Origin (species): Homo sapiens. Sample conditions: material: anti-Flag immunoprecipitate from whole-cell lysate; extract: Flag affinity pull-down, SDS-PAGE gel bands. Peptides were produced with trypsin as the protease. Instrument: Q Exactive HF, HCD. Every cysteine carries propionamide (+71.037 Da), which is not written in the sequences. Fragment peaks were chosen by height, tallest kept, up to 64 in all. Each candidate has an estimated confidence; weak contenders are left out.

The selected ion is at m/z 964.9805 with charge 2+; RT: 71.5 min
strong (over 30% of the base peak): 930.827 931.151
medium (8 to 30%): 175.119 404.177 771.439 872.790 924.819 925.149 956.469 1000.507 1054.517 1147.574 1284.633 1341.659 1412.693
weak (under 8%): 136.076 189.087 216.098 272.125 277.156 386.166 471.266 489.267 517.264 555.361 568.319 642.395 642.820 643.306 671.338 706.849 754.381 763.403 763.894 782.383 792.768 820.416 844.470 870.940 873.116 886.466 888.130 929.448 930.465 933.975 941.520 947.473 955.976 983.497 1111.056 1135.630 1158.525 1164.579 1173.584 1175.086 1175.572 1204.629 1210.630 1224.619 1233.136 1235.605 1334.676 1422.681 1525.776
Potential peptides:
1. STTNIAGHFNDESPLGLR (prob. 0.99)
Mods: none | Calculated mass: 1927.9388 Da | Precursor error: +4.0 ppm | Bond coverage: 13 of 17 | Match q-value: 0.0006 | Organism: Homo sapiens | Observed mass: 1927.946 Da | Stretches of unproven order: S1-T2, P14-L17
Fragment ions: 1412.693 (y13) | 1341.659 (y12) | 1147.574 (y10) | 956.469 (prec-NH3++) | 1000.507 (y9) | 771.439 (y7) | 1284.633 (y11) | 175.119 (y1) | 404.177 (b4) | 642.395 (y6) | 955.976 (prec-H2O++) | 671.338 (y12++) | 782.383 (b8) | 642.820 (y11++) | 386.166 (b4-H2O) | 517.264 (b5) | 706.849 (y13++) | 555.361 (y5) | 886.466 (y8) | 870.940 (y16++) | 754.381 (y14-H2O++) | 1158.525 (b11) | 820.416 (y15++) | 929.448 (b9) | 216.098 (internal-TN) | 189.087 (b2) | 489.267 (a5) | 1525.776 (y14) | 763.403 (y14++) | 272.125 (b3-H2O)